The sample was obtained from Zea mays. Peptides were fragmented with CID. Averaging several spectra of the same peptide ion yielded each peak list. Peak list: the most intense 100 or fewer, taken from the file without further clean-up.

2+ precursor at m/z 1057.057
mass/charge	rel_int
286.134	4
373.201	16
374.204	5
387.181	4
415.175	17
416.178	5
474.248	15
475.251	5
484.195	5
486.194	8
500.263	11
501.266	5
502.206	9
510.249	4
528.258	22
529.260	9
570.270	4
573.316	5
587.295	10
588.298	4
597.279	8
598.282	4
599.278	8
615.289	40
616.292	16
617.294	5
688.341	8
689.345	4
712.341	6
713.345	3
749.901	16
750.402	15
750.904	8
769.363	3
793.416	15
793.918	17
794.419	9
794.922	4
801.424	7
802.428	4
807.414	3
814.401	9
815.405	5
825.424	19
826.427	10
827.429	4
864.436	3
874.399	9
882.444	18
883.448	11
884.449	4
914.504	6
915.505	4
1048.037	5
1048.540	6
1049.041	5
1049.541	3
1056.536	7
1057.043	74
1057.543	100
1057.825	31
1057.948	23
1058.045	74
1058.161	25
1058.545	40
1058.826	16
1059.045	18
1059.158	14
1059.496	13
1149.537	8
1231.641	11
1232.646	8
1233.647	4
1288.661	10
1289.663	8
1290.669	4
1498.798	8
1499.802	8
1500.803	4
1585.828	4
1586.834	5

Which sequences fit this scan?
GLDEISPLGPGYILDVTPEK (almost certain, 99%)

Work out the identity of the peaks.
286.134,b3
373.201,y3
374.204,y3 M+1
387.181,a4
415.175,b4
416.178,b4 M+1
474.248,y4
475.251,y4 M+1
500.263,a5
501.266,a5 M+1
510.249,b5-H2O
528.258,b5
529.260,b5 M+1
573.316,y5
587.295,a6
588.298,a6 M+1
597.279,b6-H2O
598.282,b6-H2O M+1
615.289,b6
616.292,b6 M+1
617.294,b6 M+2
688.341,y6
689.345,y6 M+1
712.341,b7
713.345,b7 M+1
749.901,y14++
750.402,y14++ M+1
750.904,y14++ M+2
793.416,y15++
793.918,y15++ M+1
794.419,y15++ M+2
794.922,y15++ M+3
801.424,y7
802.428,y7 M+1
807.414,b8-H2O
825.424,b8
826.427,b8 M+1
827.429,b8 M+2
864.436,b9-H2O
882.444,b9
883.448,b9 M+1
884.449,b9 M+2
914.504,y8
915.505,y8 M+1
1048.037,precursor-H2O++
1048.540,precursor-H2O++ M+1
1049.041,precursor-H2O++ M+2
1049.541,precursor-H2O++ M+3
1057.043,precursor++
1057.543,precursor++ M+1
1058.045,precursor++ M+2
1058.545,precursor++ M+3
1231.641,y11
1232.646,y11 M+1
1233.647,y11 M+2
1288.661,y12
1289.663,y12 M+1
1290.669,y12 M+2
1498.798,y14
1499.802,y14 M+1
1500.803,y14 M+2
1585.828,y15
1586.834,y15 M+1